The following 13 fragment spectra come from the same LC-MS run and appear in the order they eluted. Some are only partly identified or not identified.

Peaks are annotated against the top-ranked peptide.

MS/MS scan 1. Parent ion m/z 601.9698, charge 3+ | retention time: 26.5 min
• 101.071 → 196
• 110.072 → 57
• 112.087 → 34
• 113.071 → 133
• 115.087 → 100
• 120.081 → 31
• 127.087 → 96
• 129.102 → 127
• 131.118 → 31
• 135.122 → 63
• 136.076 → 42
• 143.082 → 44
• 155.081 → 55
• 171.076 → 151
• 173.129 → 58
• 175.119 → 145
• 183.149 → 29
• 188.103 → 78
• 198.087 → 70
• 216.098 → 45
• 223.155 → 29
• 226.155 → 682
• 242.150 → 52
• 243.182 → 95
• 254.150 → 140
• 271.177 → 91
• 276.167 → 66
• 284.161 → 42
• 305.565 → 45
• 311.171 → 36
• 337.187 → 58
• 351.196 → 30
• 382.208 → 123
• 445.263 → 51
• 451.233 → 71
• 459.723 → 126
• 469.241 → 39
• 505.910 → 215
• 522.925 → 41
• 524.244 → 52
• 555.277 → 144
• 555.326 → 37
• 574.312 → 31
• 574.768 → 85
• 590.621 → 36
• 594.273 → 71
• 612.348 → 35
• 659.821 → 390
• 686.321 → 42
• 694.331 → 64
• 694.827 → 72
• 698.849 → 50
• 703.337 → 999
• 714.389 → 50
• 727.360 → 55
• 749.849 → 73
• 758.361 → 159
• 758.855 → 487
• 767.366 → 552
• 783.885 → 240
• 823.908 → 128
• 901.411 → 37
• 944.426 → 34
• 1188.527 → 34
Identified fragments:
175.119 → y1 +R
445.263 → y3 +NR
574.312 → y4 +E
459.723 → y7++ +NTE
524.244 → y8++ +E
574.768 → y9++ +T
659.821 → y11++ +IG
767.366 → y13++ +QS
823.908 → y14++ +L
271.177 → b2 +R(cit)L
686.321 → y5-NH3
901.411 → y7-NH3
1188.527 → y10-NH3
594.273 → y10-H2O++
694.331 → y12-H2O++
694.827 → y12-NH3++
758.361 → y13-H2O++
758.855 → y13-NH3++
254.150 → b2-NH3
127.087 → b2-H2O++
382.208 → b3-NH3
469.241 → b4-NH3
243.182 → a2
188.103 → internal QS-CO
198.087 → internal QS-H2O
216.098 → internal QS
242.150 → internal LQ
101.071 → immonium Q
112.087 → immonium R-NH3
Candidate: R(cit)LQSIGTENTEENRR
Chance of being right: 90%
Other candidates: none found
Share of listed intensity explained: 47%
Cleavages seen: 9 of 14

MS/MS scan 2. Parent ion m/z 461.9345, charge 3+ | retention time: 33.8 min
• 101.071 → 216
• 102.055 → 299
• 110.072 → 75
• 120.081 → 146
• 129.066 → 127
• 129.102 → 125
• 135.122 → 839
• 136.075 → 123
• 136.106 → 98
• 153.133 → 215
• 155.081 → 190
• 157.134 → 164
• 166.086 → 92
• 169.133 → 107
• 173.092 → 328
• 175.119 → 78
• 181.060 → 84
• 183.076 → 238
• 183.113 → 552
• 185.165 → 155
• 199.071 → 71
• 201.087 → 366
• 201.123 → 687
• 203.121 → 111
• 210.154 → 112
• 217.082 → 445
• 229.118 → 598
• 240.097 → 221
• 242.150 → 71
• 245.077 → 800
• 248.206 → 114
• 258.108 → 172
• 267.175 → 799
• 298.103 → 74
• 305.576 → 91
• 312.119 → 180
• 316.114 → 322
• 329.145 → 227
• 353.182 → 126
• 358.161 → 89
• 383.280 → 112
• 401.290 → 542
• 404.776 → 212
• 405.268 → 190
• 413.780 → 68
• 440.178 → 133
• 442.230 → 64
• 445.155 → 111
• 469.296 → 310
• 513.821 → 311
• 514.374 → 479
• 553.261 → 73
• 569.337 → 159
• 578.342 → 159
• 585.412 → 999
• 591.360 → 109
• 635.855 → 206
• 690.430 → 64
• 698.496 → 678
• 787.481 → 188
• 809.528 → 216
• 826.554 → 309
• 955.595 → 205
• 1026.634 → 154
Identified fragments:
153.133 → y1 +K(+6)
210.154 → y2 +G
267.175 → y3 +G
401.290 → y4 +K(+6)
514.374 → y5 +L
585.412 → y6 +A
698.496 → y7 +L
826.554 → y8 +Q
413.780 → y8++
955.595 → y9 +E
1026.634 → y10 +A
513.821 → y10++
578.342 → y11++ +E
635.855 → y12++ +D
229.118 → b2 +LD
358.161 → b3 +E
135.122 → y1-H2O
136.106 → y1-NH3
383.280 → y4-H2O
809.528 → y8-NH3
405.268 → y8-NH3++
469.296 → y9-H2O++
569.337 → y11-H2O++
201.123 → a2
173.092 → internal EA-CO
183.076 → internal EA-H2O
201.087 → internal EA
217.082 → internal DE-CO
240.097 → internal EQ-H2O
242.150 → internal QL
245.077 → internal DE
248.206 → internal LK(+6)
258.108 → internal EQ
298.103 → internal DEA-H2O
316.114 → internal DEA
329.145 → internal AEQ
442.230 → internal AEQL
445.155 → internal DEAE
101.071 → immonium Q
102.055 → immonium E
Candidate: LDEAEQLALK(+6)GGK(+6)
Chance of being right: 50%
Other candidates: LDEAEQIALK(+6)GGK(+6), probability 50%

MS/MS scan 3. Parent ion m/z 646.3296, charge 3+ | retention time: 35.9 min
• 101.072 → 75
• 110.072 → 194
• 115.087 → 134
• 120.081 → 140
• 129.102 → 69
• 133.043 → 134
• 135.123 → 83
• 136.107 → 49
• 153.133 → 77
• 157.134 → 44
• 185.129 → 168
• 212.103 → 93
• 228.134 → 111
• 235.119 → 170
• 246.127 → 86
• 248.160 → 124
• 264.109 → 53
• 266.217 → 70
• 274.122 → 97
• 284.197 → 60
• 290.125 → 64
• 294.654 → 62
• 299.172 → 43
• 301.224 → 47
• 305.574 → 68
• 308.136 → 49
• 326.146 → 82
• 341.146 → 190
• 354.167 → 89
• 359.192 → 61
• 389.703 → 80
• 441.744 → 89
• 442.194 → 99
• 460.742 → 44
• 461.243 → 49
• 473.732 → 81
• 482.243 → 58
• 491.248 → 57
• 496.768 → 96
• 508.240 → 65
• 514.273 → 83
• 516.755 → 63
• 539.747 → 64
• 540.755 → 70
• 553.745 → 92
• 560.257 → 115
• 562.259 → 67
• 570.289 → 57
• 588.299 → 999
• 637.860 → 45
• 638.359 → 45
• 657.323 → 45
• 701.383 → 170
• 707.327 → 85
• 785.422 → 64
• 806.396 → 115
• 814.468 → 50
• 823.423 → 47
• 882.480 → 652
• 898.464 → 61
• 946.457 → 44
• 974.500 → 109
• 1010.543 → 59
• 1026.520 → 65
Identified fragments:
248.160 → y2 +TK
491.248 → y4 +NE
246.127 → y4++
588.299 → y5 +P
294.654 → y5++
701.383 → y6 +I
814.468 → y7 +I
974.500 → y8 +C(cam)
326.146 → b3 +STH
212.103 → b4++ +P
560.257 → b5 +H
707.327 → b6 +F
354.167 → b6++
806.396 → b7 +V
482.243 → b8++ +R(cit)
562.259 → b9++ +C(cam)
129.102 → y1-H2O
359.192 → y3-H2O
570.289 → y5-H2O
308.136 → b3-H2O
946.457 → b8-NH3
473.732 → b8-NH3++
553.745 → b9-NH3++
235.119 → internal HP
274.122 → internal C(cam)I
341.146 → internal PNE
442.194 → internal PNET
110.072 → immonium H
120.081 → immonium F
133.043 → immonium C(cam)
Candidate: STHPHFVR(cit)C(cam)IIPNETK
Chance of being right: 45%
Other candidates: STHPHFVR(cit)C(cam)LIPNETK, probability 45%

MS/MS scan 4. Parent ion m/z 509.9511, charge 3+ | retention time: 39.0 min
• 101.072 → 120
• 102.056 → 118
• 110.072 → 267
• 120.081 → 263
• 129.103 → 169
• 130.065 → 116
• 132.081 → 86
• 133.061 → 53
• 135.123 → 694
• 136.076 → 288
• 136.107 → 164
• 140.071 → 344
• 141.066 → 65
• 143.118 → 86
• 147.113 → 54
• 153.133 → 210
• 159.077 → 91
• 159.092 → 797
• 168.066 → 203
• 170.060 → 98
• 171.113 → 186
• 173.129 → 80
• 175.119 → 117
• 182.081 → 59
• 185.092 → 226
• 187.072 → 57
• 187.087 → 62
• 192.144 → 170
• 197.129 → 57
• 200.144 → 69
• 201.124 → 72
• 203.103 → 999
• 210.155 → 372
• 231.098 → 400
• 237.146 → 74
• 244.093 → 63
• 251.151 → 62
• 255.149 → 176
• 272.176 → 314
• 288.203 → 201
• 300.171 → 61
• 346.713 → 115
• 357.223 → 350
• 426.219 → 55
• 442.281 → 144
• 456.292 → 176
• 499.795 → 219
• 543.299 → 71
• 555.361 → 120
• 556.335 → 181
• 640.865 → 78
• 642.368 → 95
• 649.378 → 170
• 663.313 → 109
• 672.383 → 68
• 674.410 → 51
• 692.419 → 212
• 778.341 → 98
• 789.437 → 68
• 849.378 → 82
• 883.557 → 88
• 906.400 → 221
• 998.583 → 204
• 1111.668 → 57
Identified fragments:
153.133 → y1 +K(+6)
210.155 → y2 +G
357.223 → y3 +F
456.292 → y4 +V
555.361 → y5 +V
692.419 → y6 +H
346.713 → y6++
883.557 → y8 +GK(+6)
442.281 → y8++
998.583 → y9 +D
499.795 → y9++
1111.668 → y10 +L
556.335 → y10++
649.378 → y11++ +W
231.098 → b2 +TE
135.123 → y1-H2O
136.107 → y1-NH3
192.144 → y2-H2O
640.865 → y11-NH3++
203.103 → a2
272.176 → internal WL-CO
300.171 → internal WL
102.056 → immonium E
110.072 → immonium H
120.081 → immonium F
159.092 → immonium W
Candidate: TEWLDGK(+6)HVVFGK(+6)
Chance of being right: 99%
Other candidates: none found
Share of listed intensity explained: 62%
Cleavages seen: 10 of 12
Protein match: Peptidyl-prolyl cis-trans isomerase A (Ppia, P17742)
Protein's organism: Mus musculus

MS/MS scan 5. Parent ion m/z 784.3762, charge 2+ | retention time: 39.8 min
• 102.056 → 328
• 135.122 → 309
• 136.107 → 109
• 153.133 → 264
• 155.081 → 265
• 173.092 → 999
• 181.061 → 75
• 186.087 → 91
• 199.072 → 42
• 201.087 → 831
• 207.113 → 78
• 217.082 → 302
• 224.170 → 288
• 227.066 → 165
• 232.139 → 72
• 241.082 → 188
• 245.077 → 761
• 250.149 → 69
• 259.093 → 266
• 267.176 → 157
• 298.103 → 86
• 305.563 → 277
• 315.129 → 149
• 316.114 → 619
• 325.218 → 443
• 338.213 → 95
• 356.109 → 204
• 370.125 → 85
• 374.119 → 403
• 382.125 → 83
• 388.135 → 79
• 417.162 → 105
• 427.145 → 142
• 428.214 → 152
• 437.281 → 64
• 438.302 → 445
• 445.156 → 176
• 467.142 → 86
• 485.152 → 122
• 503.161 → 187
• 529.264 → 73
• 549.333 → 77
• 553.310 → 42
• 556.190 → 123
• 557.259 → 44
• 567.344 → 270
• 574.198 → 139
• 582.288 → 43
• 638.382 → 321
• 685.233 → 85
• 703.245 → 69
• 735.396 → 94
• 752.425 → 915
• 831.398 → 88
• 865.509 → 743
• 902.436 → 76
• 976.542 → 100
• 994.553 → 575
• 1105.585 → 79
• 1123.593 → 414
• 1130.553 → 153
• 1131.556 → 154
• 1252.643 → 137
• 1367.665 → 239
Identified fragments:
153.133 → y1 +K(+6)
224.170 → y2 +A
325.218 → y3 +T
438.302 → y4 +L
567.344 → y5 +E
638.382 → y6 +A
752.425 → y7 +N
865.509 → y8 +I
994.553 → y9 +E
1123.593 → y10 +E
1252.643 → y11 +E
1367.665 → y12 +D
201.087 → b2 +AE
316.114 → b3 +D
445.156 → b4 +E
574.198 → b5 +E
703.245 → b6 +E
135.122 → y1-H2O
136.107 → y1-NH3
549.333 → y5-H2O
735.396 → y7-NH3
976.542 → y9-H2O
1105.585 → y10-H2O
298.103 → b3-H2O
427.145 → b4-H2O
556.190 → b5-H2O
685.233 → b6-H2O
173.092 → a2
417.162 → a4
186.087 → internal NA
217.082 → internal ED-CO
227.066 → internal ED-H2O
241.082 → internal EE-H2O
245.077 → internal ED
259.093 → internal EE
315.129 → internal NAE
356.109 → internal EDE-H2O
370.125 → internal EEE-H2O
374.119 → internal EDE
388.135 → internal EEE
428.214 → internal EINA
503.161 → internal EDEE
102.056 → immonium E
Candidate: AEDEEEINAELTAK(+6)
Chance of being right: 99%
Other candidates: none found
Share of listed intensity explained: 85%
Cleavages seen: 12 of 13

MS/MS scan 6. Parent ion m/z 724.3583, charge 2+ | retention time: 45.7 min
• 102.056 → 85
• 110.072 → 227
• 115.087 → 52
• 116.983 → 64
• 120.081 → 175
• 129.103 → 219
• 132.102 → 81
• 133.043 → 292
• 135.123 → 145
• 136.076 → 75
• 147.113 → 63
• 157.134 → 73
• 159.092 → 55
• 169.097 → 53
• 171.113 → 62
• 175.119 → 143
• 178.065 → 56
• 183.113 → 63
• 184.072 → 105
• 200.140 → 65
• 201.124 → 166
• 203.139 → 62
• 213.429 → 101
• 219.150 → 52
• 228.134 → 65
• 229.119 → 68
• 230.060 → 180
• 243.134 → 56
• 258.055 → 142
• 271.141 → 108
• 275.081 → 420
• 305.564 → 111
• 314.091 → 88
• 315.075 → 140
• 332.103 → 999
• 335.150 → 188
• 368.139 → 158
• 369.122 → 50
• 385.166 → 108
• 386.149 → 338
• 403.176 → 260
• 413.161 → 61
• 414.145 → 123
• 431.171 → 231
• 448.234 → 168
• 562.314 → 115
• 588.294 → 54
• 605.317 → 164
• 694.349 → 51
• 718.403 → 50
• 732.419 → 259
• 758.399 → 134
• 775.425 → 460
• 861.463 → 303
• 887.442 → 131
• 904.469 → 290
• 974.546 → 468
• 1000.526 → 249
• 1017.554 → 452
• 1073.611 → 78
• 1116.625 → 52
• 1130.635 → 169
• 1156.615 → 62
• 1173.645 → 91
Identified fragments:
175.119 → y1 +R
335.150 → y2 +C(cam)
448.234 → y3 +I
605.317 → y4 +R(cit)
718.403 → y5 +I
775.425 → y6 +G
904.469 → y7 +E
1017.554 → y8 +L
1116.625 → y9 +V
1173.645 → y10 +G
275.081 → b2 +C(cam)N
332.103 → b3 +G
431.171 → b4 +V
588.294 → y4-NH3
758.399 → y6-NH3
887.442 → y7-NH3
1000.526 → y8-NH3
1156.615 → y10-NH3
258.055 → b2-NH3
314.091 → b3-H2O
315.075 → b3-NH3
413.161 → b4-H2O
414.145 → b4-NH3
133.043 → a1
403.176 → a4
171.113 → internal GI
243.134 → internal LE
271.141 → internal NGV
102.056 → immonium E
Candidate: C(cam)NGVLEGIR(cit)IC(cam)R
Chance of being right: 90%
Other candidates: none found
Share of listed intensity explained: 56%
Cleavages seen: 10 of 11

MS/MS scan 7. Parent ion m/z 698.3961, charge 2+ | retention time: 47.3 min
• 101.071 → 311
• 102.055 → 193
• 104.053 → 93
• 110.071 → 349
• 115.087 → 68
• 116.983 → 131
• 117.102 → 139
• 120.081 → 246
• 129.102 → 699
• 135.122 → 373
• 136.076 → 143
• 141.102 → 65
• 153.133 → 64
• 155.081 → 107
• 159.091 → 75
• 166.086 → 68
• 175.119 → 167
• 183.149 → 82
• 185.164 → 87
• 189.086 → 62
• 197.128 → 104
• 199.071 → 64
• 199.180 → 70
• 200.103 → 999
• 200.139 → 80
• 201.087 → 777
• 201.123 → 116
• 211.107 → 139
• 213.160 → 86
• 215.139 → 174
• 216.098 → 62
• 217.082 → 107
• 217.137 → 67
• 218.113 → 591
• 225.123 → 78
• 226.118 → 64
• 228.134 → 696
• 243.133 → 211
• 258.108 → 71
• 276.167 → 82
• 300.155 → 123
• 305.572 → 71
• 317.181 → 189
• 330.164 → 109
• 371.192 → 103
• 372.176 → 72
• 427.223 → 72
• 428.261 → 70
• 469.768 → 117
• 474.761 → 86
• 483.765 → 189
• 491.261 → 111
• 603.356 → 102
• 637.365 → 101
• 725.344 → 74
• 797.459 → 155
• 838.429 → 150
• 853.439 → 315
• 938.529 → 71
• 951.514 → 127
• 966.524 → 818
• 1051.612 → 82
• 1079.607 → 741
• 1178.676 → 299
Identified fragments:
218.113 → y2 +QA
317.181 → y3 +V
637.365 → b7
853.439 → b9 +SE
427.223 → b9++
966.524 → b10 +L
483.765 → b10++
1079.607 → b11 +I
1178.676 → b12 +V
200.103 → y2-H2O
201.087 → y2-NH3
300.155 → y3-NH3
474.761 → b10-H2O++
938.529 → a10
1051.612 → a11
226.118 → internal PAG
330.164 → internal SEL
371.192 → internal PSVS
101.071 → immonium Q
102.055 → immonium E
Candidate: KPAGPSVSELIVQA
Chance of being right: 90%
Other candidates: none found
Share of listed intensity explained: 50%
Cleavages seen: 5 of 13
Protein match: Histone H1.1 (H1-1, P43275)
Protein's organism: Mus musculus

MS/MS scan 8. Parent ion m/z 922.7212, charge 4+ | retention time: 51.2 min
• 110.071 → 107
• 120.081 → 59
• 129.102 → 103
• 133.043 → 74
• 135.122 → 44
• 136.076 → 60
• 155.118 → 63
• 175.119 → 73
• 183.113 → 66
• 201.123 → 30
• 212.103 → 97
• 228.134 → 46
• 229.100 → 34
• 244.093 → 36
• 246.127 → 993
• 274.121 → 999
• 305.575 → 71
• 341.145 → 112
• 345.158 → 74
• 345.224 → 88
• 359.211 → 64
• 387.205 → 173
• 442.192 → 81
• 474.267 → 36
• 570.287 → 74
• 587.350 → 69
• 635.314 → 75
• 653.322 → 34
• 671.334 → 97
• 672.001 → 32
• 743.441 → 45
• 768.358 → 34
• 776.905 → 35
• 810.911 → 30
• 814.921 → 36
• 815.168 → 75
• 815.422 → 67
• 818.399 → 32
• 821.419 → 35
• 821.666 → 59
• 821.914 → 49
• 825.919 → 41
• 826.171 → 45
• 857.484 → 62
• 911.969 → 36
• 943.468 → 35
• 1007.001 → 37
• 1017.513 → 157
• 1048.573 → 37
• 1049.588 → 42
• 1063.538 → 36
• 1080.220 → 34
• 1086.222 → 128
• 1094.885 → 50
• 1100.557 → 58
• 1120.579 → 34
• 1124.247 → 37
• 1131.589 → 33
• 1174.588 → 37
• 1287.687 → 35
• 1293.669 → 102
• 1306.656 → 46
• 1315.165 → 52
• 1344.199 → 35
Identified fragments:
175.119 → y1 +R
345.224 → y3 +GI
474.267 → y4 +E
587.350 → y5 +L
743.441 → y7 +GV
1174.588 → y10 +RC(cam)N(deam)
1287.687 → y11 +L
776.905 → y13++ +HQ
1315.165 → y23++
1100.557 → y29+++
274.121 → b2 +C(cam)I
387.205 → b3 +I
943.468 → b24+++
1306.656 → y23-NH3++
133.043 → a1
246.127 → a2
359.211 → a3
212.103 → internal PN
244.093 → internal NE
341.145 → internal PNE
442.192 → internal PNET
570.287 → internal PNETK
671.334 → internal PNETKT
110.071 → immonium H
Candidate: C(cam)IIPNETKTPGAMEHELVLHQLRC(cam)N(deam)GVLEGIR picked at isotope +2
Chance of being right: 45%
Other candidates: C(cam)IIPNETKTPGAMEHELVLHQ(deam)LRC(cam)NGVLEGIR picked at isotope +2, probability 40%; something else, probability 15%

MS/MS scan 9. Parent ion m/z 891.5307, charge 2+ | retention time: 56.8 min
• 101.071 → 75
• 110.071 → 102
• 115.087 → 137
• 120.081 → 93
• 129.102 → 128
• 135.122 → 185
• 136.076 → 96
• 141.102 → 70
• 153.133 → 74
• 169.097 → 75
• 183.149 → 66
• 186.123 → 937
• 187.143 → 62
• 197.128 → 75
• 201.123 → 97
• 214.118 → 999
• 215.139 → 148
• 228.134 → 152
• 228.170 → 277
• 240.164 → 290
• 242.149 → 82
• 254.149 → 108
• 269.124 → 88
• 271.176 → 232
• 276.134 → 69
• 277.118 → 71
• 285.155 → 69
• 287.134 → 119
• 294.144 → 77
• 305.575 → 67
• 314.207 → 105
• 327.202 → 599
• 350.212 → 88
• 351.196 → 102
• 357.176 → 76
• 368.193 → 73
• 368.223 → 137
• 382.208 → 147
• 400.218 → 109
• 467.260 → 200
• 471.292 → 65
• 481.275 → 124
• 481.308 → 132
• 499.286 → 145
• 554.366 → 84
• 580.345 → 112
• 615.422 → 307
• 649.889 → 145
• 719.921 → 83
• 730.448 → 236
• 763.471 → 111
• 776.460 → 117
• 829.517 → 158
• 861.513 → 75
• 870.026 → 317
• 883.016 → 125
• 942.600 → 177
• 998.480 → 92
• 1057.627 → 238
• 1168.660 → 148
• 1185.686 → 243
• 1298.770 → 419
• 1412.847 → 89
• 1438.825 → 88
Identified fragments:
615.422 → y5
730.448 → y6 +D
829.517 → y7 +V
942.600 → y8 +L
1057.627 → y9 +D
1185.686 → y10 +Q
1298.770 → y11 +L
649.889 → y11++
214.118 → b2 +NV
327.202 → b3 +L
129.102 → y1-H2O
228.170 → y2-H2O
1168.660 → y10-NH3
1438.825 → y12-NH3
719.921 → y12-NH3++
776.460 → y13-NH3++
467.260 → b4-NH3
580.345 → b5-NH3
186.123 → a2
883.016 → parent-NH3++
228.134 → internal QV
242.149 → internal LQ
271.176 → internal LR(cit)
357.176 → internal LQD
101.071 → immonium Q
Candidate: NVLR(cit)LQDLVDKLQVK
Chance of being right: 90%
Other candidates: none found
Share of listed intensity explained: 60%
Cleavages seen: 9 of 14
Protein match: Myosin-3 (Myh3, P13541)
Protein's organism: Mus musculus

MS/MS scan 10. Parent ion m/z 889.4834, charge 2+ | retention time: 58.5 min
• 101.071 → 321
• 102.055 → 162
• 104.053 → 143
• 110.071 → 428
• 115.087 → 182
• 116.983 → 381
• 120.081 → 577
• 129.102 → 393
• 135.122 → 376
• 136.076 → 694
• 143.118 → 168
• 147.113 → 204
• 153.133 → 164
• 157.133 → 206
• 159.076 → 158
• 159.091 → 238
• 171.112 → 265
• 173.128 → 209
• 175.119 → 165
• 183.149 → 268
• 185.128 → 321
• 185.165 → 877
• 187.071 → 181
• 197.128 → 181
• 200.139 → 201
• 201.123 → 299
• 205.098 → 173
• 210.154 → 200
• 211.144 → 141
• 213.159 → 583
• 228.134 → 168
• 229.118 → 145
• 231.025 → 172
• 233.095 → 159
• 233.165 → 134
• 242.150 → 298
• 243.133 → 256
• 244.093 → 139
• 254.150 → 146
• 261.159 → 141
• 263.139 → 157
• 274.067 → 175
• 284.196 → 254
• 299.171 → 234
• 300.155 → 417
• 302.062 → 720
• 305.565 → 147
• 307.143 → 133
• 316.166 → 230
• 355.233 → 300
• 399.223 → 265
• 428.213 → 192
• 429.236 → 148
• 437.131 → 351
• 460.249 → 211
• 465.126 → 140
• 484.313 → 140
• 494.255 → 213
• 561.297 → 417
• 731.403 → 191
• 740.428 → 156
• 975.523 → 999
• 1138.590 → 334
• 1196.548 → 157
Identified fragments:
153.133 → y1 +K(+6)
210.154 → y2 +G
460.249 → y4 +SY
561.297 → y5 +T
731.403 → y7 +AV
975.523 → y9 +PF
1138.590 → y10 +Y
213.159 → b2 +VL
399.223 → b4 +EG
135.122 → y1-H2O
185.165 → a2
299.171 → internal GLQ
300.155 → internal LEG
316.166 → internal PFA
428.213 → internal EGLQ
101.071 → immonium Q
102.055 → immonium E
120.081 → immonium F
136.076 → immonium Y
Candidate: VLEGLQYPFAVTSYGK(+6)
Chance of being right: 90%
Other candidates: none found
Share of listed intensity explained: 43%
Cleavages seen: 9 of 15
Protein match: Nidogen-1 (Nid1, P10493)
Protein's organism: Mus musculus

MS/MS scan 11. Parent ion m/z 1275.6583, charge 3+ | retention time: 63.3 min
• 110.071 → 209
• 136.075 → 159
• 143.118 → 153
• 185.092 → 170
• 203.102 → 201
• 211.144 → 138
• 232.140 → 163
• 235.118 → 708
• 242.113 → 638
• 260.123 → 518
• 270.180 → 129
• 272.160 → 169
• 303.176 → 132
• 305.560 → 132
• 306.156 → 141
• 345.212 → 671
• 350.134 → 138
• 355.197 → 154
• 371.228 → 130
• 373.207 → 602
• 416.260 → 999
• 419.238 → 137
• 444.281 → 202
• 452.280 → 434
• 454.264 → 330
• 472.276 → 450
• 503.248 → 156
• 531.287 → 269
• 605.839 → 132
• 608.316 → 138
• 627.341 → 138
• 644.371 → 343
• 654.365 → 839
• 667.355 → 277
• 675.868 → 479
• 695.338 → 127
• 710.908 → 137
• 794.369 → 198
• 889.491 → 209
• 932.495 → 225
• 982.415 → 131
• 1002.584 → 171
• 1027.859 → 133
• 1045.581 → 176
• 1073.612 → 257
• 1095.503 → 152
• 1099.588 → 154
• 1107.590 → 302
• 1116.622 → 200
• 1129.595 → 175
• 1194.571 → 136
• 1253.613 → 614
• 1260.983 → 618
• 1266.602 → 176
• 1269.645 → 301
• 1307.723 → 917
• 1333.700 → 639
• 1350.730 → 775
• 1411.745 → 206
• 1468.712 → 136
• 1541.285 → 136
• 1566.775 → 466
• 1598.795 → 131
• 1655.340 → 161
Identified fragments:
232.140 → y2 +GR
303.176 → y3 +A
416.260 → y4 +L
531.287 → y5 +D
644.371 → y6 +L
203.102 → b2 +TT
260.123 → b3 +G
373.207 → b4 +I
472.276 → b5 +V
794.369 → b16++
627.341 → y6-NH3
185.092 → b2-H2O
242.113 → b3-H2O
355.197 → b4-H2O
454.264 → b5-H2O
345.212 → a4
444.281 → a5
1269.645 → parent-H2O+++
270.180 → internal GIV
272.160 → internal TGI
306.156 → internal PHA
350.134 → internal YEG
371.228 → internal TGIV
419.238 → internal ALPH
503.248 → internal PIYE
110.071 → immonium H
136.075 → immonium Y
Candidate: TTGIVM(ox)DSGDGVTHTVPIYEGYALPHAILRLDLAGR
Chance of being right: 55%
Other candidates: TTGIVLDSGDGVTHNVPIYEGYALPHAIMRLDLAGR picked at isotope +3, probability 25%; TTGIVLDSGDGVTHN(deam)VPIYEGYALPHAIMRLDLAGR picked at isotope +2, probability 10%

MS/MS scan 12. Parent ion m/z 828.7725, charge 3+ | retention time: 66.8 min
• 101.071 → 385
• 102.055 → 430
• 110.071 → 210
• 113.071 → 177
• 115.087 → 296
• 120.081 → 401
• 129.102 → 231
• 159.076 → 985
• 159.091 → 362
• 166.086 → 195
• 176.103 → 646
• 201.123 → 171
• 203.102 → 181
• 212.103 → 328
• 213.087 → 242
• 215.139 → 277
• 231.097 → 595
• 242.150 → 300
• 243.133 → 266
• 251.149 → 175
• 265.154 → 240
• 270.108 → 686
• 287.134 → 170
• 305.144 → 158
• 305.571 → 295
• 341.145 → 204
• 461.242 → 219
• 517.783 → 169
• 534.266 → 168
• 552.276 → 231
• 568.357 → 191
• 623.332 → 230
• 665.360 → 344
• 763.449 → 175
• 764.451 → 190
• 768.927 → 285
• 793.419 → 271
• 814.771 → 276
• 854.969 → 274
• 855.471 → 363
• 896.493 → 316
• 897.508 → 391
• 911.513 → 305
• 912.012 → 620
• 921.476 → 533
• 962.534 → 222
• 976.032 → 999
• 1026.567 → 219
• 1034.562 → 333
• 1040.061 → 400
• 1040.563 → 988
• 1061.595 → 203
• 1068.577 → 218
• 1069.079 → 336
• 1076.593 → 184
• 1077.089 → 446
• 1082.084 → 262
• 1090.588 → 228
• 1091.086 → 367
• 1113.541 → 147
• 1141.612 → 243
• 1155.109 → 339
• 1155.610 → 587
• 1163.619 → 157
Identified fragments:
176.103 → y1 +R(cit)
305.144 → y2 +E
568.357 → b5
896.493 → b8 +QAE
768.927 → b13++
854.969 → b15++ +AT
911.513 → b16++ +L
976.032 → b17++ +E
1040.061 → b18++ +Q
1090.588 → b19++ +T
1155.109 → b20++ +E
159.076 → y1-NH3
287.134 → y2-H2O
101.071 → immonium Q
102.055 → immonium E
855.471 → b15++ isotope
912.012 → b16++ isotope
1091.086 → b19++ isotope
1155.610 → b20++ isotope
Candidate: RANLLQAEIEELRATLEQTER(cit)
Chance of being right: 40%
Other candidates: something else, probability 60%

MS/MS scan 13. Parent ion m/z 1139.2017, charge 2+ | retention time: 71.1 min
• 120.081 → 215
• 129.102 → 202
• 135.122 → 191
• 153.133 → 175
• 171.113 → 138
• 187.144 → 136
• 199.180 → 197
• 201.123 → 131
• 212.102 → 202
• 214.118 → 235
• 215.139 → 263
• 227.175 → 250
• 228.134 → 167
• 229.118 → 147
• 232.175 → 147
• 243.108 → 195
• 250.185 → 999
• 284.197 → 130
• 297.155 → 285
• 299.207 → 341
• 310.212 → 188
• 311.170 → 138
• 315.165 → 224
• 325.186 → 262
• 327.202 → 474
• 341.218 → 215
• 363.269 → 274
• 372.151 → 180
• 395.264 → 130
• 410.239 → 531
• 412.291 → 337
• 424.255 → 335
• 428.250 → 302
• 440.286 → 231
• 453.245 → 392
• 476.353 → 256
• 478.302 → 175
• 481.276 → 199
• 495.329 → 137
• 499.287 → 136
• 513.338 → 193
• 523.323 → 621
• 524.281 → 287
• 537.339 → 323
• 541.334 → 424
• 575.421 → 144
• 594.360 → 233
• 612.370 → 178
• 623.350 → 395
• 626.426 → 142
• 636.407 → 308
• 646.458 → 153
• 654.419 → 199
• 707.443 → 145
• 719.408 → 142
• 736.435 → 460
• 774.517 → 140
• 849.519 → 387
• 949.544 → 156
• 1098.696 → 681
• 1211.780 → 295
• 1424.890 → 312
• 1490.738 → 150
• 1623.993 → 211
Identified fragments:
153.133 → y1 +K(+6)
250.185 → y2 +P
363.269 → y3 +L
476.353 → y4 +L
575.421 → y5 +V
646.458 → y6 +A
774.517 → y7 +Q
1098.696 → y10 +PNI
1211.780 → y11 +L
1424.890 → y14 +GGV
1623.993 → y16 +AQ
227.175 → b2 +LL
284.197 → b3 +G
341.218 → b4 +G
440.286 → b5 +V
541.334 → b6 +T
654.419 → b7 +I
135.122 → y1-H2O
232.175 → y2-H2O
523.323 → b6-H2O
636.407 → b7-H2O
707.443 → b8-H2O
949.544 → b11-H2O
199.180 → a2
412.291 → a5
513.338 → a6
626.426 → a7
214.118 → internal GGV
228.134 → internal LGG
243.108 → internal QGG
310.212 → internal VLP
315.165 → internal GGVT
325.186 → internal LPN
327.202 → internal LGGV
424.255 → internal VLPN
453.245 → internal PNIQ
524.281 → internal PNIQA
623.350 → internal PNIQAV
Candidate: LLGGVTIAQGGVLPNIQAVLLPK(+6)
Chance of being right: 99%
Other candidates: none found
Share of listed intensity explained: 65%
Cleavages seen: 16 of 22

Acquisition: The sample derives from Mus musculus. The sample: treatment: pulsed SILAC heavy lysine diet. Digestion was done with trypsin. For these spectra the fragmentation method was HCD.